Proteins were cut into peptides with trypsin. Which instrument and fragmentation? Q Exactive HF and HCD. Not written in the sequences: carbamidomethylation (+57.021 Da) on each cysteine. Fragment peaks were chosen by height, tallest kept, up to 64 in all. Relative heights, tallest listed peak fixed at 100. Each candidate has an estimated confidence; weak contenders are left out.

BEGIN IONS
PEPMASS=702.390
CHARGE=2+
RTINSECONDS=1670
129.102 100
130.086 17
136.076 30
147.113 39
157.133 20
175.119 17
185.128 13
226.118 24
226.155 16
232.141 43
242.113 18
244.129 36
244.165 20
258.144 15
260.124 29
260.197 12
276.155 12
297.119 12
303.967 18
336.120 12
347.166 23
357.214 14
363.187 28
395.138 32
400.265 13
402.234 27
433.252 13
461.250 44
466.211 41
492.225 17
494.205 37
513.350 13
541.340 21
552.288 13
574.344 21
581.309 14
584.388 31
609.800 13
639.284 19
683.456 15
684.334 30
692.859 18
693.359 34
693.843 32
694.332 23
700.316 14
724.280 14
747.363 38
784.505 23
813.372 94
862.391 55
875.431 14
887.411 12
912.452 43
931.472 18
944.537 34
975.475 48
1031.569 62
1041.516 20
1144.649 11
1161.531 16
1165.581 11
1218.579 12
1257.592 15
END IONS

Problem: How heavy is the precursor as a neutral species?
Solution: Mass (neutral) 1402.765 Da, computed as (m/z − 1.00728) × 2.

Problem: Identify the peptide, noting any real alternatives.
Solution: {"TGTLSCTVALRPK": "very high"}

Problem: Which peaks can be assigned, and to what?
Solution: 129.102 [y1-H2O+], 130.086 [y1-NH3+], 147.113 [y1+], 226.155 [y2-H2O+], 242.113 [b3-H2O+], 244.165 [y2+], 260.124 [b3+], 400.265 [y3+], 513.350 [y4+], 584.388 [y5+], 683.456 [y6+], 784.505 [y7+], 944.537 [y8+], 1031.569 [y9+], 1144.649 [y10+]
Likely co-fragmented peptide: NREWNIVESEK/2 at m/z 702.35, with 276.155 [y2+], 363.187 [y3+], 700.316 [b5+], 1041.516 [b8+], 1257.592 [b10+]